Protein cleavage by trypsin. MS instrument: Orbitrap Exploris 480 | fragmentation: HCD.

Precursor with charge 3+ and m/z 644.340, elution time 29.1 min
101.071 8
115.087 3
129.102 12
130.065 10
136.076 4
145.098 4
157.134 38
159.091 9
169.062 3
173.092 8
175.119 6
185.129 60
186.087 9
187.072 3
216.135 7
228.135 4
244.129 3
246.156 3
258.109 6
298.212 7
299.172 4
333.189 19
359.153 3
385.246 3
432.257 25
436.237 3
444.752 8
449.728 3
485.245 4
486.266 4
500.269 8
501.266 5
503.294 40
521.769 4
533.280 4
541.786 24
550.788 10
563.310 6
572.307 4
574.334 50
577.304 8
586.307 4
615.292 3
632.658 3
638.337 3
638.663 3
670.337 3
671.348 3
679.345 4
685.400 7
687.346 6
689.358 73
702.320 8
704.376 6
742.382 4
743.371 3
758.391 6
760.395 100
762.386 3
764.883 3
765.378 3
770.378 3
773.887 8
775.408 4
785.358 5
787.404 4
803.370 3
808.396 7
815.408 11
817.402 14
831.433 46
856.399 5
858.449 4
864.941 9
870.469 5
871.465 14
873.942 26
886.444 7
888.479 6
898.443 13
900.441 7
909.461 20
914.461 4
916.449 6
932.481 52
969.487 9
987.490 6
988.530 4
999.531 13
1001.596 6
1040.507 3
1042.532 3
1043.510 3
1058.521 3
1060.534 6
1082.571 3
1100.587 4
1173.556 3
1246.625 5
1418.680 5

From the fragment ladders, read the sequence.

A precursor at m/z 644.340 with charge 3+ means a neutral mass of 1929.998 Da.

y series, reading in from the C-terminus, initial value water plus a proton (19.018):
y1 175.119: +156.101 = R
y2 246.156: +71.037 = A
y3 333.189: +87.033 = S
y4 432.257: +99.068 = V
y5 503.294: +71.037 = A
y6 574.334: +71.040 = A
y7 689.358: +115.024 = D
y8 760.395: +71.037 = A
y9 831.433: +71.038 = A
y10 932.481: +101.048 = T
y11 1060.534: +128.053 = Q
y12 1246.625: +186.091 = W
y14 1418.680: +172.055 = possibly D + G
Subtract the last y ion from the whole peptide (MH+): 512.33 = residues not identified by this step

The b series goes from the N-terminus, and its starting value is a proton (1.007):
b2 185.129: +184.122 = possibly A + L/I
b3 298.212: +113.083 = L/I
b4 385.246: +87.034 = S
b(n) 871.465: +486.219 = residues not identified by this step
b(n) 999.531: +128.066 = Q
b(n) 1100.587: +101.056 = T

The complement of y 1418.680 lies 128.09 from b 385.246: K

Partial sequence: [gap 184.122]LSK[gap 172.055]WQTAADAAVSAR. L stands for leucine or isoleucine, which have the same mass.

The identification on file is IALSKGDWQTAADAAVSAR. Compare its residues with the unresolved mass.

IA accounts for the 184.122 gap (calc. 184.121).
GD accounts for the 172.055 gap (calc. 172.048).
Whole peptide: calculated 1929.991 Da, measured 1929.998.

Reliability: secure, 99%
Annotation: 101.071 immonium Q, 145.098 int. TA-CO, 157.134 a2+, 159.091 immonium W, 173.092 int. TA, 175.119 y1+, 185.129 b2+, 187.072 int. AD, 216.135 int. SK, 244.129 int. TAA, 246.156 y2+, 258.109 int. AAD, 298.212 b3+, 333.189 y3+, 359.153 int. TAAD, 385.246 b4+, 432.257 y4+, 436.237 b8++, 486.266 y5-NH3+, 500.269 b9++, 503.294 y5+, 521.769 y11-H2O++, 541.786 b10-H2O++, 550.788 b10++, 574.334 y6+, 577.304 b11-H2O++, 586.307 b11++, 615.292 y12-NH3++, 638.337 parent-H2O+++, 638.663 parent-NH3+++, 670.337 b13-H2O++, 671.348 y7-H2O+, 679.345 b13++, 689.358 y7+, 742.382 y8-H2O+, 743.371 y8-NH3+, 760.395 y8+, 764.883 y15-H2O++, 765.378 y15-NH3++, 773.887 y15++, 808.396 y16-H2O++, 817.402 y16++, 831.433 y9+, 864.941 y17-H2O++, 871.465 b8+, 873.942 y17++, 909.461 y18++, 914.461 y10-H2O+, 932.481 y10+, 999.531 b9+, 1042.532 y11-H2O+, 1043.510 y11-NH3+, 1060.534 y11+, 1082.571 b10-H2O+, 1100.587 b10+, 1246.625 y12+, 1418.680 y14+